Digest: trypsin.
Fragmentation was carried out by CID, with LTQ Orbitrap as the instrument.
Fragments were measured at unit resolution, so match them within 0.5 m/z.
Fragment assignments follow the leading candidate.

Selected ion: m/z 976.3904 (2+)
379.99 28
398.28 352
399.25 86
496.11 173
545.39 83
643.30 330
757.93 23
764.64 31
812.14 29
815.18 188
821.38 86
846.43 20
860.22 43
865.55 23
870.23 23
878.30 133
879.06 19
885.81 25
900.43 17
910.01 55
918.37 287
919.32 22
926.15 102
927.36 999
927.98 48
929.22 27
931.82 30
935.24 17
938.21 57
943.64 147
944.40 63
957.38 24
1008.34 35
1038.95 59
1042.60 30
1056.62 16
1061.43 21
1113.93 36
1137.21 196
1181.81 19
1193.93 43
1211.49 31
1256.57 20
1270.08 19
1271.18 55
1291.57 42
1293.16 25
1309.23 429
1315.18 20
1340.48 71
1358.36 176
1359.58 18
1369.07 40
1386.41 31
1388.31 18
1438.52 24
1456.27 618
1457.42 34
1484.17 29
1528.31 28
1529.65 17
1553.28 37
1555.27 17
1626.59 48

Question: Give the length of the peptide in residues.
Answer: 17 residues long.

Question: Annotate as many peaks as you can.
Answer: y4 = 496.11 | y5 = 643.30 | y7 = 815.18 | y14 = 1626.59 | y15++ = 870.23 | b9 = 1008.34 | b10 = 1137.21 | b12 = 1309.23 | b13 = 1456.27 | y4-H3PO4 = 398.28 | y5-H3PO4 = 545.39 | y8-H3PO4 = 846.43 | y8-H2O = 926.15 | y12-H3PO4 = 1386.41 | y14-H3PO4 = 1528.31 | y15-H3PO4++ = 821.38 | y16-H3PO4++ = 878.30 | b12-H3PO4 = 1211.49 | b12-H2O = 1291.57 | b13-H3PO4 = 1358.36 | b13-H2O = 1438.52 | precursor-H3PO4++ = 927.36

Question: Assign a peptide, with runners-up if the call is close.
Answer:
- VLLAADS(ph)EEEGDFPS(ph)GR | secure, 99%

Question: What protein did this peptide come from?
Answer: Mediator of DNA damage checkpoint protein 1 (Mdc1, Q5PSV9), residues 162 to 178.

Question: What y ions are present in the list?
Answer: y4, y5, y7, y14 and y15.